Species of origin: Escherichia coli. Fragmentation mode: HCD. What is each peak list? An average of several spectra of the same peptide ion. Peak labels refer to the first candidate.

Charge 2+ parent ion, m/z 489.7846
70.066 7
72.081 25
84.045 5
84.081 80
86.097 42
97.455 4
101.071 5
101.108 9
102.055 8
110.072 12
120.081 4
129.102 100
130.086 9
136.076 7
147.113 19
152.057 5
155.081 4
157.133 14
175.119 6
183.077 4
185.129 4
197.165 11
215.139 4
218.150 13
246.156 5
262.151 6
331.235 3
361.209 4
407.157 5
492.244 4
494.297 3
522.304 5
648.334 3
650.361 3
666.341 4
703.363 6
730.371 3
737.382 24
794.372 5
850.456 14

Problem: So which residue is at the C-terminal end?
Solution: Lysine (K).

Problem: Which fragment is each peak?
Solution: 147.113 = y_1 +K | 218.150 = y_2 +A | 331.235 = y_3 +I | 494.297 = y_4 +Y | 666.341 = y_6 +GD | 737.382 = y_7 +A | 648.334 = b_6 | 129.102 = y_1-H2O | 130.086 = y_1-NH3 | 101.108 = a_1 | 407.157 = internal AGDY | 84.081 = imm(K-NH3) | 86.097 = imm(L/I) | 136.076 = imm(Y)

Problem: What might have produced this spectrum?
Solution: KIAGDYIAK, probability 99%

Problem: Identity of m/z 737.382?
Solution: m/z 737.382 is y_7: the last 7 residues (AGDYIAK), charge 1+.

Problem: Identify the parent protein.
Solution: Ribose import binding protein RbsB (rbsB, P02925), residues 135 to 143.

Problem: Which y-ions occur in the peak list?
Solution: y1, y2, y3, y4, y6 and y7.